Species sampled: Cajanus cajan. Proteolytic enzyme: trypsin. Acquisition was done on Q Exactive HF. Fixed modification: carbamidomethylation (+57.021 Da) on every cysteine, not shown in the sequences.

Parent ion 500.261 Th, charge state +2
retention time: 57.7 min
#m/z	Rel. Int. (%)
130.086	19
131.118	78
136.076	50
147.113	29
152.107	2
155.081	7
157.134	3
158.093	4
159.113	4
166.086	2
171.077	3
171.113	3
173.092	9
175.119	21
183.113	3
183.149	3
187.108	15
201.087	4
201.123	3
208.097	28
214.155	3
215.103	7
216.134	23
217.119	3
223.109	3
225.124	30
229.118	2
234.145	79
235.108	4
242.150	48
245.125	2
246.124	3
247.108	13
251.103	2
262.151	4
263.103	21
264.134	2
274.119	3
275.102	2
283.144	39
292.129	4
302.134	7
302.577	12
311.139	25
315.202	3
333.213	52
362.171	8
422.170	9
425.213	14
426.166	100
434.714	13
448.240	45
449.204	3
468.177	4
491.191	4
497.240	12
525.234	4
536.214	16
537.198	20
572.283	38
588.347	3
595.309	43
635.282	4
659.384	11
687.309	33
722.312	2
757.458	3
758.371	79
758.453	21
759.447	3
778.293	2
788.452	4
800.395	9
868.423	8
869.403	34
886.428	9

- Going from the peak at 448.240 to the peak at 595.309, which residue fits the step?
  Gap: 147.069 | Match: phenylalanine (F) | Residue mass: 147.068

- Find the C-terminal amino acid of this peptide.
  K (lysine).

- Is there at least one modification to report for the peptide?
  No, there is none to report.

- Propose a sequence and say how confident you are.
  LQYFDVSK (prob. 99%)

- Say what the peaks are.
  y1-NH3 130.086 | immonium Y 136.076 | y1 147.113 | int(VS-CO) 159.113 | int(VS) 187.108 | a2 214.155 | int(DV) 215.103 | y2-H2O 216.134 | y2-NH3 217.119 | b2-NH3 225.124 | y2 234.145 | int(FD-CO) 235.108 | b2 242.150 | int(FD) 263.103 | int(QY-CO) 264.134 | int(YF-CO) 283.144 | int(QY) 292.129 | int(DVS) 302.134 | int(YF) 311.139 | y3-H2O 315.202 | y3 333.213 | int(FDV) 362.171 | int(YFD) 426.166 | y7-H2O^2 434.714 | y4 448.240 | int(FDVS) 449.204 | int(YFDV) 525.234 | y5 595.309 | y6 758.371 | y7-H2O 868.423 | y7-NH3 869.403 | y7 886.428